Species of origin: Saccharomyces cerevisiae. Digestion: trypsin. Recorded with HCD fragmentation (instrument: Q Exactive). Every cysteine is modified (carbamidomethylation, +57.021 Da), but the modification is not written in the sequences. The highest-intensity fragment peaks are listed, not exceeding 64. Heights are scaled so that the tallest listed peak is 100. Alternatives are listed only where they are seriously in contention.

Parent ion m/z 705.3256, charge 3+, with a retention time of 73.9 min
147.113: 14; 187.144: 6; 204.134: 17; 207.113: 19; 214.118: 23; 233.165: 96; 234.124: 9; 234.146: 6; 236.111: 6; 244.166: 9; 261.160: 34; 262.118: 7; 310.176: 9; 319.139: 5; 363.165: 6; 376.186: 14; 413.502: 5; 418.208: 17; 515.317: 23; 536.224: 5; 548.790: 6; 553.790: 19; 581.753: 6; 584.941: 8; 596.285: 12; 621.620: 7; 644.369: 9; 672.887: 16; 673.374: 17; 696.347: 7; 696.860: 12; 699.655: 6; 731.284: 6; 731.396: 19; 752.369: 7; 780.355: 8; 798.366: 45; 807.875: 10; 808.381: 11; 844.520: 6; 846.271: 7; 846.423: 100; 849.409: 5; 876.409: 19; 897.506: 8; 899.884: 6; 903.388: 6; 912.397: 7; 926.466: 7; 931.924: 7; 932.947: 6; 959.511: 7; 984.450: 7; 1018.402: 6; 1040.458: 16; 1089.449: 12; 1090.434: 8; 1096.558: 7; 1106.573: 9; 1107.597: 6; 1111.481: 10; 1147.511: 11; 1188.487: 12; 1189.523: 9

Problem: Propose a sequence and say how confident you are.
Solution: SFQHCATADAVKPDEFYK [confident]

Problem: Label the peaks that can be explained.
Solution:
147.113 → y1
207.113 → a2
310.176 → y2
363.165 → b3
536.224 → b10-H2O²⁺
548.790 → y9²⁺
699.655 → p-NH3³⁺
731.284 → b6
780.355 → y6-H2O
798.366 → y6
807.875 → y14²⁺
808.381 → y14²⁺+i
876.409 → y15²⁺
903.388 → b8
926.466 → y7
931.924 → y16-NH3²⁺
984.450 → b17²⁺
1018.402 → b9
1089.449 → b10
1096.558 → y9
1188.487 → b11

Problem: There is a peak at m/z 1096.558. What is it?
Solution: The ion observed at m/z 1096.558 is y9. It represents the last 9 residues (AVKPDEFYK), charge 1+.

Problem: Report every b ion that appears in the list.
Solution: b3, b6, b8, b9, b10, b11 and b17.

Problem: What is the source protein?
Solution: Ubiquitin carboxyl-terminal hydrolase 3 (UBP3, Q01477), residues 550 to 567.